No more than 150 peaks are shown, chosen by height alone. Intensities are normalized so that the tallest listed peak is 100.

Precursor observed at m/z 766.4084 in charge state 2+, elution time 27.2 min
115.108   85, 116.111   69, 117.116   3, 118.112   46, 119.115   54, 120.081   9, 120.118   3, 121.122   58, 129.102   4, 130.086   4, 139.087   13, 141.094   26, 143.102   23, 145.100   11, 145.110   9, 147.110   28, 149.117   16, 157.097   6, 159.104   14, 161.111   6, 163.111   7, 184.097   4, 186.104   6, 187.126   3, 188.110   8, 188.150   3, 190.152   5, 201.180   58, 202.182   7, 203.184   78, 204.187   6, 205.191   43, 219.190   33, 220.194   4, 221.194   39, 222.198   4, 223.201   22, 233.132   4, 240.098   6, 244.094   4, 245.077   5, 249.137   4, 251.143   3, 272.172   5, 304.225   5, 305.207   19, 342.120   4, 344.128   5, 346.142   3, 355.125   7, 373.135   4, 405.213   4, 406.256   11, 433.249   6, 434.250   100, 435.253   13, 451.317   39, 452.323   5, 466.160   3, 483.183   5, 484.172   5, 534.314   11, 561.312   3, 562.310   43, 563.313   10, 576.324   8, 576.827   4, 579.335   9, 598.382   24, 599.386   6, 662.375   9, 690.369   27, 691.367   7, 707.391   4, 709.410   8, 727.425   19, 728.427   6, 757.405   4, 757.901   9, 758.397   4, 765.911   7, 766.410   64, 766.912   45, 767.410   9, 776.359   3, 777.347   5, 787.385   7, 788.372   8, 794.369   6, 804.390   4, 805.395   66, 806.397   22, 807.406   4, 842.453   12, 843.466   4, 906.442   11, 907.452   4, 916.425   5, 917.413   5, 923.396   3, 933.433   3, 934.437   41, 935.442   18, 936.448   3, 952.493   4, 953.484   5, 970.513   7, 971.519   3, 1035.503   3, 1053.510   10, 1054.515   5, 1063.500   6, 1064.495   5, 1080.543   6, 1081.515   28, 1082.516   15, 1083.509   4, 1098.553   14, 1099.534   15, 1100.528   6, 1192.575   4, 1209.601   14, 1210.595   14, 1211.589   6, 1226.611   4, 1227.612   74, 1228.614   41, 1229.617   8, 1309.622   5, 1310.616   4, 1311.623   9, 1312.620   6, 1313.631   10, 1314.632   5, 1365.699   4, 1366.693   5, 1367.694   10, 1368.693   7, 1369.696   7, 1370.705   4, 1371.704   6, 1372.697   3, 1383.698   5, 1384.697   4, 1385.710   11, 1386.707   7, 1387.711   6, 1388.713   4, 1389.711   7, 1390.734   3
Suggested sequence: [+304.2054]-EQQDEFK[+304.2054] (prob. 99%)
Formula: C53[13C]14H106N16[15N]2O22; Theoretical neutral mass: 1530.8139 Da; Intensity explained: 53%; Backbone bonds with an ion: 6 of 6; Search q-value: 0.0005; Residues whose order the peaks leave open: none
Fragment assignments:
115.108  reporter
116.111  reporter
117.116  reporter
118.112  reporter
119.115  reporter
120.118  reporter
121.122  reporter
355.125  QDE-H2O internal
373.135  QDE internal
406.256  a1+
434.250  b1+
435.253  b1+ M+1
451.317  y1+
452.323  y1+ M+1
534.314  a2+
562.310  b2+
563.313  b2+ M+1
598.382  y2+
599.386  y2+ M+1
662.375  a3+
690.369  b3+
691.367  b3+ M+1
709.410  y3-H2O+
727.425  y3+
728.427  y3+ M+1
757.405  p-H2O++
757.901  p-NH3++
758.397  p-NH3++ M+1
766.410  p++
766.912  p++ M+1
767.410  p++ M+2
787.385  b4-H2O+
788.372  b4-NH3+
805.395  b4+
806.397  b4+ M+1
807.406  b4+ M+2
842.453  y4+
906.442  a5+
907.452  a5+ M+1
916.425  b5-H2O+
917.413  b5-NH3+
934.437  b5+
935.442  b5+ M+1
936.448  b5+ M+2
952.493  y5-H2O+
953.484  y5-NH3+
970.513  y5+
971.519  y5+ M+1
1053.510  a6+
1054.515  a6+ M+1
1063.500  b6-H2O+
1064.495  b6-H2O+ M+1
1080.543  y6-H2O+
1081.515  b6+
1082.516  b6+ M+1
1098.553  y6+

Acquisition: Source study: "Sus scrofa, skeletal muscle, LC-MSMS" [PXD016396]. Material from Sus scrofa domesticus was analysed. Sample details: run type: fraction series; strain: Duroc x Landrace x Large White crossbred; material: longissimus dorsi skeletal muscle; multiplexed diets: control (1.31% lysine), lysine deficiency (0.83% lysine), lysine rescue, pooled reference; fraction: 14. Cleaved with trypsin. For these measurements the instrument was Orbitrap Fusion and fragmentation was done by HCD.